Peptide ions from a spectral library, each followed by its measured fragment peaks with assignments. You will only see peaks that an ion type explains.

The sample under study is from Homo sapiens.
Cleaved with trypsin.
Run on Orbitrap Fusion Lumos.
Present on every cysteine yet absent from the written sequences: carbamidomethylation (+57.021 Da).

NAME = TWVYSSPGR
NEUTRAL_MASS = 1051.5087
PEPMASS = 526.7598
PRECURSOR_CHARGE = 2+
#|m/z (Th)|I(rel)|assignment
1|136.075|9|immonium Y
2|159.091|6|immonium W
3|175.118|10|y1
4|260.139|60|a2
5|288.134|73|b2
6|312.163|6|y3-NH3
7|329.193|5|y3
8|387.203|9|b3
9|416.225|7|y4
10|503.257|27|y5
11|666.319|83|y6
12|765.387|100|y7
How sure: very strong